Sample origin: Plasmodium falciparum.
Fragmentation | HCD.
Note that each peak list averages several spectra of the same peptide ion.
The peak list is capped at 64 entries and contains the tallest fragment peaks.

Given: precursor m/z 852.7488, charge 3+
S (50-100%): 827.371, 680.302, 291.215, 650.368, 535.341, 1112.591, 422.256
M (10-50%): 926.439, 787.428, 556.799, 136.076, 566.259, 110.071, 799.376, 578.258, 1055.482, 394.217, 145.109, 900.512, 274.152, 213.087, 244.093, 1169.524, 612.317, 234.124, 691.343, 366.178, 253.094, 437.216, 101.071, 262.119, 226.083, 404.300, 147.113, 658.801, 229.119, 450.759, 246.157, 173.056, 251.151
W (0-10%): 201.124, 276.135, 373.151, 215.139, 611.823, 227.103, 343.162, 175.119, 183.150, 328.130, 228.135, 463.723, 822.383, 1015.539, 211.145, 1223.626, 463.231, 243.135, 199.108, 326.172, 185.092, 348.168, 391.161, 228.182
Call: [iTRAQ4plex]-EYENFVENFQPDLHDIMK[iTRAQ4plex], 99%
Modifications: an iTRAQ 4-plex tag on the N-terminus and an iTRAQ 4-plex tag on K18 | Elemental formula: C110[13C]6H170N26[15N]2O35S | Share of listed intensity explained: 89% | Organism: Plasmodium falciparum | Stretches of unproven order: F9-Q10
Fragment matches: 291.215 [y1] | 422.256 [y2] | 535.341 [y3] | 650.368 [y4] | 787.428 [y5] | 394.217 [y5++] | 900.512 [y6] | 450.759 [y6++] | 1015.539 [y7] | 1112.591 [y8] | 556.799 [y8++] | 274.152 [b1] | 437.216 [b2] | 566.259 [b3] | 680.302 [b4] | 827.371 [b5] | 926.439 [b6] | 1055.482 [b7] | 1169.524 [b8] | 1223.626 [y9-NH3] | 611.823 [y9-H2O++] | 612.317 [y9-NH3++] | 246.157 [a1] | 799.376 [a5] | 185.092 [int(PD-CO)] | 201.124 [int(VE-CO)] | 213.087 [int(PD)] | 226.083 [int(EN-H2O)] | 229.119 [int(VE)] | 234.124 [int(NF-CO)] | 244.093 [int(EN)] | 251.151 [int(LH)] | 253.094 [int(HD)] | 262.119 [int(NF)] | 276.135 [int(FQ)] | 326.172 [int(PDL)] | 343.162 [int(VEN)] | 366.178 [int(DLH)] | 373.151 [int(ENF-H2O)] | 391.161 [int(ENF)] | 463.231 [int(PDLH)] | 578.258 [int(PDLHD)] | 691.343 [int(PDLHDI)] | 101.071 [imm Q] | 110.071 [imm H] | 136.076 [imm Y] | 145.109 [tag ion]